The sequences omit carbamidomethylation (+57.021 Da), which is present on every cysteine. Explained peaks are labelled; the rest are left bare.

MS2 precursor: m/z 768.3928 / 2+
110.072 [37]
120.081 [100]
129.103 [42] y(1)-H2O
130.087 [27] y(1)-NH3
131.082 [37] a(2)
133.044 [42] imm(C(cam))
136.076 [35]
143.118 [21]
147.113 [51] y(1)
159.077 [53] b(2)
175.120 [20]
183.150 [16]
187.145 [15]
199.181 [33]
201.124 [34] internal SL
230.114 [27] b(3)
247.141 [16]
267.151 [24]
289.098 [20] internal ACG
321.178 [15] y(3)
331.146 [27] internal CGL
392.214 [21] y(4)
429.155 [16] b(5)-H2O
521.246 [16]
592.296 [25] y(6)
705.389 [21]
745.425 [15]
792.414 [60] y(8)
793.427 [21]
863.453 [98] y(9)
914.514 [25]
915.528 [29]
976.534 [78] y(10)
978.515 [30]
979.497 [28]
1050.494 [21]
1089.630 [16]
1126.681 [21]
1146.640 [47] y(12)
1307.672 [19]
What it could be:
1. SAACGLLASLAEASSK, probability 0.99
Molecular formula: C63H110N18O24S
Monoisotopic mass: 1534.7661 Da
Share of listed intensity explained: 56%
Precursor neutral mass: 1534.771 Da

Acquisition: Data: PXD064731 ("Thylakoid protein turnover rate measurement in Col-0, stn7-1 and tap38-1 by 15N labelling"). organism=Arabidopsis thaliana. Recorded for this sample: strain: Col-0; genotype: wild type; treatment: 15N metabolic labelling. Protease for the digest: trypsin. How were the spectra acquired? On Orbitrap Exploris 240, using HCD.